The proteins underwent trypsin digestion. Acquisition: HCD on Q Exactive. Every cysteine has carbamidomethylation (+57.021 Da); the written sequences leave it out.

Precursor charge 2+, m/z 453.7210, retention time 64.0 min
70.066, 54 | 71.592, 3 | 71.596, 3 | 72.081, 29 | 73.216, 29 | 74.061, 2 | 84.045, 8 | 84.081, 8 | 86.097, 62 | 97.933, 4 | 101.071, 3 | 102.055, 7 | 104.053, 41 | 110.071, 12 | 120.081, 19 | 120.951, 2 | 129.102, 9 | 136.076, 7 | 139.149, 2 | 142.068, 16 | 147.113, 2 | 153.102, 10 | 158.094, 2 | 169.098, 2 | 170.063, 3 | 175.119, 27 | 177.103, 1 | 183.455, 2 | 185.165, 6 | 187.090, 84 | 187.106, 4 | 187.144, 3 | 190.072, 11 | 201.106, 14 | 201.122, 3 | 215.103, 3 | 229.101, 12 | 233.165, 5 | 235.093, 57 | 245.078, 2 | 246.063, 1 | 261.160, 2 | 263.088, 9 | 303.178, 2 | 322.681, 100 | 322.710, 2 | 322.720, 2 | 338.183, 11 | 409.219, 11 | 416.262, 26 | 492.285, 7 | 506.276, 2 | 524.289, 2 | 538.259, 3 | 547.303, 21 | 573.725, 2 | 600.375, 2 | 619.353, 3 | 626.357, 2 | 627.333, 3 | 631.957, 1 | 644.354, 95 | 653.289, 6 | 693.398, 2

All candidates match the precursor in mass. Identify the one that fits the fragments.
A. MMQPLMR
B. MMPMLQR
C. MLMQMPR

MMPMLQR, candidate B.

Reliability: 0.98
Annotated peaks: 70.066 -> imm(P) | 84.045 -> imm(Q-NH3) | 86.097 -> imm(L/I) | 101.071 -> imm(Q) | 104.053 -> imm(M) | 158.094 -> y1-NH3 | 175.119 -> y1 | 201.106 -> MP-CO internal | 229.101 -> MP internal | 235.093 -> a2 | 245.078 -> b2-H2O | 263.088 -> b2 | 303.178 -> y2 | 322.681 -> y5 2+ | 416.262 -> y3 | 547.303 -> y4 | 627.333 -> y5-NH3 | 644.354 -> y5